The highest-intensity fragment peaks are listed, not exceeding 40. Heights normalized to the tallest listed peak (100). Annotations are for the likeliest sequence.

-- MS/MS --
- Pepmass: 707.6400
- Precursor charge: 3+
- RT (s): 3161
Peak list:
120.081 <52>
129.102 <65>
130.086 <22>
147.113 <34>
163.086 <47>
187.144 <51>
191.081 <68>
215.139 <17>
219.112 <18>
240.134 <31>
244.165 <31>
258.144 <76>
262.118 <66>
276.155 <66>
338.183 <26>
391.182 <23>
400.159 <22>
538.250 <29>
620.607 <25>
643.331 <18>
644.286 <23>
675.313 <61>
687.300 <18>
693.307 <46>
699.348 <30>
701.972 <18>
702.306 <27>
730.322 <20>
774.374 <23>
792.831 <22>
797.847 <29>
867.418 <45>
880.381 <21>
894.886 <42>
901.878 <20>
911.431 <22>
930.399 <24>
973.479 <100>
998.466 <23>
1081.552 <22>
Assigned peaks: [(120.081, "immonium F"), (129.102, "y1-H2O"), (130.086, "y1-NH3"), (147.113, "y1"), (163.086, "a1"), (191.081, "b1"), (258.144, "y2-H2O"), (262.118, "b2"), (276.155, "y2"), (391.182, "y3"), (400.159, "int(HFD)"), (538.250, "y4"), (620.607, "y17+++"), (644.286, "y18+++"), (675.313, "y5"), (701.972, "prec-NH3+++"), (702.306, "prec-NH3+++ 13C"), (774.374, "y6"), (797.847, "y14++"), (894.886, "y16++"), (911.431, "y7"), (930.399, "y17++"), (998.466, "y8")]
Peptide: (carb)-FAAGHDAEGSHSHVHFDEK - 99%
PTMs: carbamylation on the N-terminus
Calculated monoisotopic mass: 2119.9096 Da
Precursor mass error: -5.4 ppm
Matched intensity: 62%
Bonds covered: 12 of 18
From protein: Adipose-secreted signaling protein (ADISSP, Q9GZN8)
Location: 17-35
Taxon: Homo sapiens
Residues the ladder does not order: G4-H5, D6-H11

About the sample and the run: The sample under study is from Homo sapiens. The protease used was trypsin. The data were collected using HCD fragmentation.